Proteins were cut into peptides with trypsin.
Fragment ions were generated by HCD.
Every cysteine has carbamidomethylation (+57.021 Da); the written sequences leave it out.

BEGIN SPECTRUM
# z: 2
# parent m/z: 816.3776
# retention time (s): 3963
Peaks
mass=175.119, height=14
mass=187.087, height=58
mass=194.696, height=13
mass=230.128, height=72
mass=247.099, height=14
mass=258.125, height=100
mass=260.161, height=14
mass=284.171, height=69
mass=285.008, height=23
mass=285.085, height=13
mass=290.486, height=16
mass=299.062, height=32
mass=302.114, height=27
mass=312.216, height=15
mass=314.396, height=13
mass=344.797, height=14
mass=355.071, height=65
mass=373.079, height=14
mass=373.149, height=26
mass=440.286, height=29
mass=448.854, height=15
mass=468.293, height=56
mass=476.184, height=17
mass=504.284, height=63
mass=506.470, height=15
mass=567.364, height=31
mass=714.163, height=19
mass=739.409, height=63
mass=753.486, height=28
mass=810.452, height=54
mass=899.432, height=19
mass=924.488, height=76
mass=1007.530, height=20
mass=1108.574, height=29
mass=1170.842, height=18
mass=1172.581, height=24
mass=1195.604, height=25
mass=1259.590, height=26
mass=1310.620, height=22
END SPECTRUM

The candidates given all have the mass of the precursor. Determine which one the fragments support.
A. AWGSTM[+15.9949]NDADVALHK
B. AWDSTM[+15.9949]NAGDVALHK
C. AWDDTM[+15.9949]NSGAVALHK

B, that is, AWDSTM[+15.9949]NAGDVALHK. Ion matches (b and y): 4 for A, 10 for B and 6 for C.

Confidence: firm
Assigned peaks:
mz,ion
258.125,b2
924.488,y9
230.128,a2
284.171,y2
739.409,y7
468.293,y4
810.452,y8
567.364,y5
1108.574,y11-CH4SO
302.114,internal WD
373.149,b3
1259.590,y12
1195.604,y12-CH4SO
1172.581,y11
1007.530,y10-CH4SO